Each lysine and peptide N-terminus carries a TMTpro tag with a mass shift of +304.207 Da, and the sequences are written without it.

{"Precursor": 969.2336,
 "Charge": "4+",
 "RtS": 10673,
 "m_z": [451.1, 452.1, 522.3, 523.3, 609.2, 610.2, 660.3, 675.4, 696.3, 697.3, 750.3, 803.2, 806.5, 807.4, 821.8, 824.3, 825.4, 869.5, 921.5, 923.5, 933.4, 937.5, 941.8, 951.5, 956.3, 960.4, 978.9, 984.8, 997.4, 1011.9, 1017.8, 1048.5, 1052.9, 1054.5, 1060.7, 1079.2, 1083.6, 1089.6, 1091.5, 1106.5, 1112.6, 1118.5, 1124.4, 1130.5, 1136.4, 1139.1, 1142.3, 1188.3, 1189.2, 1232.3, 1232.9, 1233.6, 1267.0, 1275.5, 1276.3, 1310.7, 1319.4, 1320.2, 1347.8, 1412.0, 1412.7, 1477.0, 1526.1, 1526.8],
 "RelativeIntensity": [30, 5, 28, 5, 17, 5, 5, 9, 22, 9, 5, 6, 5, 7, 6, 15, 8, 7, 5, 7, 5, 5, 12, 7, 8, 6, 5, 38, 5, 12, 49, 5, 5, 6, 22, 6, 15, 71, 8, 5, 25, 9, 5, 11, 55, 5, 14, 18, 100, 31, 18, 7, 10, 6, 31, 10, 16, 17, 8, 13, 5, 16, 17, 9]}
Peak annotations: 1232.3: b18(2+) | 451.1: y1 | 522.3: y2 | 696.3: y4 | 1188.3: b17(2+) | 609.2: y3 | 1526.1: b24(2+) | 1319.4: b20(2+) | 824.3: y5 | 1412.0: b22(2+) | 1130.5: b16-17(2+) or b16-18(2+) | 1267.0: b19-17(2+) or b19-18(2+) | 1118.5: y18(2+) | 697.3: y4 isotope | 825.4: y5 isotope | 1347.8: b21(2+) | 807.4: y5-17 | 923.5: y6 | 1275.5: b19(2+) | 1139.1: b16(2+) | 452.1: y1 isotope | 523.3: y2 isotope | 806.5: y5-18 | 610.2: y3 isotope
Leading candidate: DIENQYETQITQ(+0.98)IEHEVSSSGQEVQSSAK
ID confidence: 25%
Close rivals: DIENQYETQ(+0.98)ITQIEHEVSSSGQEVQSSAK (20%); DIENQ(+0.98)YETQITQIEHEVSSSGQEVQSSAK (20%); DIEN(+0.98)QYETQITQIEHEVSSSGQEVQSSAK (15%)
Same sequence; the site is what is uncertain.

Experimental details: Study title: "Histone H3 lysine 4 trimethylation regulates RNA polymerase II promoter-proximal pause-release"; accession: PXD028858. The analysed material came from Mus musculus. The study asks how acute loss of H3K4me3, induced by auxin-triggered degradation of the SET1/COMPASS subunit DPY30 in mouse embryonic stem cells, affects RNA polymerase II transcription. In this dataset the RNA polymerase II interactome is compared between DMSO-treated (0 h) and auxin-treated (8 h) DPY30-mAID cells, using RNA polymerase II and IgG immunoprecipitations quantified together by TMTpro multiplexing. Sample conditions: strain: E14 embryonic stem cells, DPY30-mAID; material: cells; extract: immunoprecipitate; mixed conditions: vehicle (DMSO) 0 h and auxin 8 h; anti-RNA polymerase II and IgG control pull-downs. The peptides result from digestion with trypsin. Acquired on Orbitrap Fusion Lumos with CID. Low-resolution MS/MS; allow 0.5 m/z on fragment masses.